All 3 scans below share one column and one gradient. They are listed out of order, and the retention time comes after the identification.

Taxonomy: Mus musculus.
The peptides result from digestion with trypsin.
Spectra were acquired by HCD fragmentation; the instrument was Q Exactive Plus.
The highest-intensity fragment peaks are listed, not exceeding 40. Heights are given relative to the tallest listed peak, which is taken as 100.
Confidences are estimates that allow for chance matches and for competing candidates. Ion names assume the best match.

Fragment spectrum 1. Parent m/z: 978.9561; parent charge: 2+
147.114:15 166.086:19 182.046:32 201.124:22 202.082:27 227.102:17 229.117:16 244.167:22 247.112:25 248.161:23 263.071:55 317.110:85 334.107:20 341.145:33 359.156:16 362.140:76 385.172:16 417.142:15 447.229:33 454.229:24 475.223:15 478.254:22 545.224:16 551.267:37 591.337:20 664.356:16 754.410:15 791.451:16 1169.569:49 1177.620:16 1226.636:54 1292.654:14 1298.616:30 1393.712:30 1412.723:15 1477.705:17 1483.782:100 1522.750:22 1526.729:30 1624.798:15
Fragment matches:
147.11 y1+
248.16 y2+
263.07 b2+
334.11 b3+
417.14 b4-H2O+
478.25 y4+
591.34 y5+
791.45 y7+
1177.62 y11+
1292.65 y12+
1393.71 y13+
1522.75 y14+
Peptide call: DM(ox)ATETDDSLASILTETK (confidence 99%)
RT: 121.7 min

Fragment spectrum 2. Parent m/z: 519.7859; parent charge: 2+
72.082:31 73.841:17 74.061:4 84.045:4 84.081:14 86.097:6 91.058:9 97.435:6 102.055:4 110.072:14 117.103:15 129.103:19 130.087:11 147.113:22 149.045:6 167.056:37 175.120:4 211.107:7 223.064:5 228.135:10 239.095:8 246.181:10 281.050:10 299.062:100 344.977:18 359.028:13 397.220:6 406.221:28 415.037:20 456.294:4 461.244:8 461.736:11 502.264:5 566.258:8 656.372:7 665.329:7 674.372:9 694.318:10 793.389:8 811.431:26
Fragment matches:
72.08 imm V
84.05 imm E-H2O
84.08 imm K-NH3
102.06 imm E
110.07 imm H
129.10 y1-H2O+
130.09 y1-NH3+
147.11 y1+
211.11 b2-NH3+
228.14 b2+
246.18 y2+
397.22 y7-H2O++
406.22 y7++
461.24 y8-H2O++
461.74 y8-NH3++
674.37 y6+
694.32 b6+
793.39 b7+
811.43 y7+
Peptide call: VQHEEAVVK (confidence 99%)
RT: 46.6 min

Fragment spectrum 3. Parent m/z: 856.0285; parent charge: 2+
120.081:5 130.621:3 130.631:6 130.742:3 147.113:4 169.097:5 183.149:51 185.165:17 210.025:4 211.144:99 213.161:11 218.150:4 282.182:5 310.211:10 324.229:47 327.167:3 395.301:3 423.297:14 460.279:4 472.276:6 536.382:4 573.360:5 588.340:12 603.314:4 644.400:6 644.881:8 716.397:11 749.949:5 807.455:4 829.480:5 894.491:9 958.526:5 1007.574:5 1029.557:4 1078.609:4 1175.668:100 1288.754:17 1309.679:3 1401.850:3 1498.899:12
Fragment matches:
147.11 y1+
169.10 internal PA
183.15 internal IP-CO
185.17 a2+
211.14 internal IP
213.16 b2+
218.15 y2+
282.18 internal LPA
310.21 b3+
324.23 internal IPI
395.30 a4+
423.30 b4+
460.28 y4+
536.38 b5+
573.36 y5+
588.34 y11++
603.31 internal PALSYA
644.40 y6+
644.88 y12++
749.95 y14++
807.46 y7+
894.49 y8+
1007.57 y9+
1078.61 y10+
1175.67 y11+
1288.75 y12+
1401.85 y13+
1498.90 y14+
Peptide call: VIPILPALSYALLEAK (confidence 99%)
RT: 148.1 min